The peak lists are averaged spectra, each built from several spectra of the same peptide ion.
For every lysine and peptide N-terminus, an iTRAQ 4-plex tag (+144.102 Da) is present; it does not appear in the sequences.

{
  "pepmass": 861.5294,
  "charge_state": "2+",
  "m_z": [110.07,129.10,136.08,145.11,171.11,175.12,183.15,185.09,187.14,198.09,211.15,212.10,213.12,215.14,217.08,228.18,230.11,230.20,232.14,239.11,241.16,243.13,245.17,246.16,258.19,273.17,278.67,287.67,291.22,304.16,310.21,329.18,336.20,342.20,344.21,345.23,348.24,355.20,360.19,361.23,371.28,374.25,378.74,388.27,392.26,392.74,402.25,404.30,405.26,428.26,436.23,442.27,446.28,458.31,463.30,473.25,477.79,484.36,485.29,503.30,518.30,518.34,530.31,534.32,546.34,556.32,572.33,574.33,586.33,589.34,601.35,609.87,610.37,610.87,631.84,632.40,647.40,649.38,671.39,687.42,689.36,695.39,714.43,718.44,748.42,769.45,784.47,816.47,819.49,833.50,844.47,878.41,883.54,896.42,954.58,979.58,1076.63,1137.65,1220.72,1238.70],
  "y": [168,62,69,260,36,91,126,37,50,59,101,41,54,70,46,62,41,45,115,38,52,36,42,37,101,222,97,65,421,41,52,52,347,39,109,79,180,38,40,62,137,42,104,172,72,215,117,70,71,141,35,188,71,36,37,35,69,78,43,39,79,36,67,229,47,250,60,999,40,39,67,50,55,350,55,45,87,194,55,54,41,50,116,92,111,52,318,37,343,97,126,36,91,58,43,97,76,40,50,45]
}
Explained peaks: y1 at 291.22, y2 at 404.30, y3 at 518.34, y5 at 769.45, y7 at 979.58, y9 at 1137.65, y10 at 1238.70, b1 at 258.19, b2 at 371.28, b3 at 484.36, a1 at 230.20, immonium H at 110.07, intact tag at 145.11
Candidate: LLITGTPLHNNLK
Confidence: 99%
PTMs: only the fixed ones
Monoisotopic mass: 1721.0443 Da
Explained intensity: 15%

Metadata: Sample from Plasmodium falciparum. Ions fragmented via HCD.